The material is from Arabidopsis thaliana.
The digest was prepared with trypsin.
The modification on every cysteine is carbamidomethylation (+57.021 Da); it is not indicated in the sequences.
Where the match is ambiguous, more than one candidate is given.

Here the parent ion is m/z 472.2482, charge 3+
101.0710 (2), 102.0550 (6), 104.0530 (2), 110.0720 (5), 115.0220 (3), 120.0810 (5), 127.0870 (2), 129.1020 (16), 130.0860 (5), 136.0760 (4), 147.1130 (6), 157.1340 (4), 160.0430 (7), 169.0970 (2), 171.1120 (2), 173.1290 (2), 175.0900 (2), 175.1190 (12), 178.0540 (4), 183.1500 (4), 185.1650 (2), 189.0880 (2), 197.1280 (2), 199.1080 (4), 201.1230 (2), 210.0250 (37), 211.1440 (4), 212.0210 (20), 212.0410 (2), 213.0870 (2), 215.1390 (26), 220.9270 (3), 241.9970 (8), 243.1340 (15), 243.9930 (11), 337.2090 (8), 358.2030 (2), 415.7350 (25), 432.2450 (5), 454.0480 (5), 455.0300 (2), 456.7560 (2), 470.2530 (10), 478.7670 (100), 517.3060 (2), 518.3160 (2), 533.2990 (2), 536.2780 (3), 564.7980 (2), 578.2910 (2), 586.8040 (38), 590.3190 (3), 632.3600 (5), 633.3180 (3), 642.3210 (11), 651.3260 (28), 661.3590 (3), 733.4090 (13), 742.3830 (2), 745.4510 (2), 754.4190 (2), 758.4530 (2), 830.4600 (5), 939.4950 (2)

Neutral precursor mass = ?
Subtract 1.00728 from the m/z and multiply the result by 3: 1413.723 Da.

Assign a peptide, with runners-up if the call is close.
IETDPADRTQLR (near certain)

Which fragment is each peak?
101.0710 -> immonium Q, 102.0550 -> immonium E, 169.0970 -> int PA, 175.1190 -> y1, 213.0870 -> int DP, 215.1390 -> a2, 243.1340 -> b2, 337.2090 -> y5++, 470.2530 -> y8-NH3++, 478.7670 -> y8++, 517.3060 -> y4, 536.2780 -> y9++, 578.2910 -> y10-NH3++, 586.8040 -> y10++, 642.3210 -> y11-H2O++, 651.3260 -> y11++, 939.4950 -> y8-NH3